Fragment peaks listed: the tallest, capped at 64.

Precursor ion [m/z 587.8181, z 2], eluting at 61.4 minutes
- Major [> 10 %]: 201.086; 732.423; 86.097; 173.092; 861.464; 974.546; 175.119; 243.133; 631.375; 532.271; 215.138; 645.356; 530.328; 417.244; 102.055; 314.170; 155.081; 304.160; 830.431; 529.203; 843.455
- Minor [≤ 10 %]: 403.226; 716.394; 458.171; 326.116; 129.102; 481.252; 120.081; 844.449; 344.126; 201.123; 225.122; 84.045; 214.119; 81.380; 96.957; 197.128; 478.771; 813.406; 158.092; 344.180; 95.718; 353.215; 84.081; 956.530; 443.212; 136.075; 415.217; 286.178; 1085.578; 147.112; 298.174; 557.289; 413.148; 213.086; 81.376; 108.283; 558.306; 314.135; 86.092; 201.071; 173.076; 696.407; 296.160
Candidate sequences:
* AELETTLLER | almost certain, 99%
Molecular formula: C50H87N13O19 | Calculated mass: 1173.6241 Da | Precursor error: -2.1 ppm | Bonds covered: 8 of 9 | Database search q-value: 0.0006 | From protein: Keratin, type I cuticular Ha7 (KRT37, O76014) | Organism: Homo sapiens | Peptide ends: one end was not made by the enzyme
Fragment annotation: y(1) (175.12), y(2) (304.16), y(3) (417.24), y(4) (530.33), y(5) (631.38), y(6) (732.42), y(7) (861.46), y(8) (974.55), b(2) (201.09), b(3) (314.17), b(4) (443.21), y(1)-NH3 (158.09), y(7)-H2O (843.46), y(8)-H2O (956.53), y(8)-H2O 2+ (478.77), y(9)-H2O (1085.58), b(3)-H2O (296.16), a(2) (173.09), a(3) (286.18), a(4) (415.22), int TL-H2O (197.13), int TL (215.14), int EL-H2O (225.12), int EL (243.13), int LET (344.18), E-H2O immonium (84.05), L/I immonium (86.10), E immonium (102.06)

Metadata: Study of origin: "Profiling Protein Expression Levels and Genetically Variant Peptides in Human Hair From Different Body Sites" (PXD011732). Material from Homo sapiens was analysed. The digest was prepared with trypsin. Instrument: Q Exactive, HCD.